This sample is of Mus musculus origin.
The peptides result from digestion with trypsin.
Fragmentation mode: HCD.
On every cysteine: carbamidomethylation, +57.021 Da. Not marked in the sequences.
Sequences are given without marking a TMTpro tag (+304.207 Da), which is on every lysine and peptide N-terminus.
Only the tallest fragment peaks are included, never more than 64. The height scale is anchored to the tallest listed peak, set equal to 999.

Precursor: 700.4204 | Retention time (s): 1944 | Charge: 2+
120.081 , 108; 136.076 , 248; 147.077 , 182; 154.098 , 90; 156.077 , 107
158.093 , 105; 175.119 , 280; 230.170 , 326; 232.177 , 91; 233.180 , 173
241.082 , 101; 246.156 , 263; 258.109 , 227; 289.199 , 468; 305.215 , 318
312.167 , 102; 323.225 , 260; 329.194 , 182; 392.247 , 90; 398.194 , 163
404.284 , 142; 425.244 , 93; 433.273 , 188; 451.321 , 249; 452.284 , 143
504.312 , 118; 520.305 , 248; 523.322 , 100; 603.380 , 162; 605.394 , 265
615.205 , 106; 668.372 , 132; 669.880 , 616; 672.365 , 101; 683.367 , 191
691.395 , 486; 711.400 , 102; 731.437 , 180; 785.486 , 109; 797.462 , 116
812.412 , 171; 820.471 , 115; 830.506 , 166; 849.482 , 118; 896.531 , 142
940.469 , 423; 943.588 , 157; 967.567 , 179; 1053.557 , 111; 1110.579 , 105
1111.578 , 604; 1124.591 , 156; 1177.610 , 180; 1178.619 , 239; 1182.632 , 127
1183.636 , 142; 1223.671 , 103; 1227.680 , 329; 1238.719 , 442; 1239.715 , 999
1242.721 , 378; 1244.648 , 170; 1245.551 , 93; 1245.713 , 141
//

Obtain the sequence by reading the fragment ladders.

Precursor: m/z 700.4204; charge: 2+; neutral mass: 1398.826 Da.

Starting from water plus a proton (19.018), the y series reads from the C-terminus:
y1 175.119: +156.101 = R
y3 329.194: +154.075 = a mass that would fit G + P
y? 797.462: +468.268 = an open gap
y? 896.531: +99.069 = V
y? 967.567: +71.036 = A
Subtract the last y ion from the whole peptide (MH+): 432.27 = Q with the terminal +304.21

b ions in order from the N-terminus, measured from a proton (1.007):
b1 433.273: +432.266 = Q with the terminal +304.21
b2 504.312: +71.039 = A
b3 603.380: +99.068 = V
b4 731.437: +128.057 = Q
b5 830.506: +99.069 = V
b6 943.588: +113.082 = L/I

The complement of y 329.194 lies 128.06 from b 943.588: Q

The steps fix QAVQVLQ{154.075}R, where a mass stands for residues that they leave open. Leu and Ile weigh the same, so both are written L.

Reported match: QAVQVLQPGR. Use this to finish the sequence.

Gap 154.075 -> PG (154.074)
Total: 1398.827 Da calculated, 1398.826 Da from the precursor.

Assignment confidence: 99%
Matched peaks:
y1 175.119
y3 329.194
y7 797.462
y8 896.531
y9 967.567
b1 433.273
b2 504.312
b3 603.380
b4 731.437
b5 830.506
b6 943.588
y1-NH3 158.093
y3-NH3 312.167
tag ion 305.215